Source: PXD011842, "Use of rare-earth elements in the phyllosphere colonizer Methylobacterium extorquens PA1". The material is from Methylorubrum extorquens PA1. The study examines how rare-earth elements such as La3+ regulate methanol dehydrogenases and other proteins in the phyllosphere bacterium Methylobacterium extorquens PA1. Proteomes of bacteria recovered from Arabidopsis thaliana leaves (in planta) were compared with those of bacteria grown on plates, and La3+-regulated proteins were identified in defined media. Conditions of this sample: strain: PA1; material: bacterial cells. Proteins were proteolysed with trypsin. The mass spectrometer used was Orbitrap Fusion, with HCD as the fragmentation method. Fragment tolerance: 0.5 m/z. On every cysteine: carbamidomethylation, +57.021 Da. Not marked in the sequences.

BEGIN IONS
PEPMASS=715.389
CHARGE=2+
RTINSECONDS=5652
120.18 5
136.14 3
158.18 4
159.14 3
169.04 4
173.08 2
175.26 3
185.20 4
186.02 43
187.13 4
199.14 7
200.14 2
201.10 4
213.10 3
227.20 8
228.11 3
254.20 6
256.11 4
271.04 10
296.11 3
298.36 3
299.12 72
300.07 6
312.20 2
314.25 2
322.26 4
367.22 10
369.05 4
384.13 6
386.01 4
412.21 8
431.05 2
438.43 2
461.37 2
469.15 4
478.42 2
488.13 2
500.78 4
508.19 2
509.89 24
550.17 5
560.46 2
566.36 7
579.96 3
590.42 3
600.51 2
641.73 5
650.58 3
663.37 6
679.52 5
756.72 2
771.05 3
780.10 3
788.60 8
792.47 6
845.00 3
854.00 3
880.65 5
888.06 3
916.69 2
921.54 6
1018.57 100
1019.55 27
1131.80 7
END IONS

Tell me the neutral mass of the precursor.
From (m/z − 1.00728) × 2 we get 1428.763 Da.

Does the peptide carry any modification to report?
No, nothing to report.

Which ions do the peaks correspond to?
{"175.26": "y1 +R", "322.26": "y2 +F", "679.52": "y5 +EEV", "792.47": "y6 +L", "921.54": "y7 +E", "1018.57": "y8 +P", "509.89": "y8++", "1131.80": "y9 +L", "186.02": "b2 +AN", "299.12": "b3 +L", "412.21": "b4 +L", "880.65": "b8", "169.04": "b2-NH3", "271.04": "a3", "120.18": "imm. F", "1019.55": "y8 isotope"}

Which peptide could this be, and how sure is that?
ANLLPELEEVFR - 99%

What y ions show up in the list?
y1, y2, y5, y6, y7, y8 and y9.

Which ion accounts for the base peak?
Assignment for m/z 1018.57: y8, i.e. the last 8 residues (PELEEVFR), charge 1+.

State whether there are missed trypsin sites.
Missed sites: 0.

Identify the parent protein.
Phosphoribulokinase (prk, A0A2N9AWS9), residues 69 to 80; it is shared, with other genes numbering 1.